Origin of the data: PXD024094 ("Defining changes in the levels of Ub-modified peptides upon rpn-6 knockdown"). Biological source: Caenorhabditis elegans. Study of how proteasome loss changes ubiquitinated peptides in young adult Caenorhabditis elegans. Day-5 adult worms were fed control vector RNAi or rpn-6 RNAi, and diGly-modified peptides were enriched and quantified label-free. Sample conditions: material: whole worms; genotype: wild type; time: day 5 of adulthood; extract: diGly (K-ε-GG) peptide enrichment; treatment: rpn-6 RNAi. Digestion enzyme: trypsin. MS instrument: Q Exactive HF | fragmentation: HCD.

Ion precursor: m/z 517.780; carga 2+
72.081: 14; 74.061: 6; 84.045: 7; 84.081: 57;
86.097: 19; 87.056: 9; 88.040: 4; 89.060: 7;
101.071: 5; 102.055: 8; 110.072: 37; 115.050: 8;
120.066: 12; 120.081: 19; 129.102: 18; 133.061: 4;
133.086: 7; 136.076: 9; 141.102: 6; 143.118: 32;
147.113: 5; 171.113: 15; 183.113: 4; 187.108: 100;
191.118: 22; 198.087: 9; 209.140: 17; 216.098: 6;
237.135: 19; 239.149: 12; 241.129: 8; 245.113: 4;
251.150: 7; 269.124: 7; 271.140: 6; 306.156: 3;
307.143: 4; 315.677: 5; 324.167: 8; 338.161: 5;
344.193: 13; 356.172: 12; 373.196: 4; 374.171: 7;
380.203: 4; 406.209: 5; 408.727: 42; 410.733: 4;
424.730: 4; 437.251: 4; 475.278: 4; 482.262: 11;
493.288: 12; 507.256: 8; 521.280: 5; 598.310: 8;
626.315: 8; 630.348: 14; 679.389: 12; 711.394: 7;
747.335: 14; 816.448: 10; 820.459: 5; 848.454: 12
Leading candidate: AFHK[+114.0429]IHPA [secure, 99%]
Explained intensity: 48% | Bond coverage: 6 of 7 | Source protein: Small ribosomal subunit protein eS7 (rps-7, Q23312) | Cleavage: one end was not made by the enzyme
Assignments: 187.108 is y2 | 324.167 is y3 | 437.251 is y4 | 679.389 is y5 | 816.448 is y6 | 408.727 is y6^2 | 482.262 is y7^2 | 356.172 is b3 | 598.310 is b4 | 711.394 is b5 | 848.454 is b6 | 424.730 is b6^2 | 306.156 is y3-H2O | 338.161 is b3-H2O | 191.118 is a2 | 820.459 is a6 | 251.150 is IH internal | 380.203 is HK[+114.0429] internal | 493.288 is HK[+114.0429]I internal | 630.348 is HK[+114.0429]IH internal | 86.097 is imm. L/I | 110.072 is imm. H | 120.081 is imm. F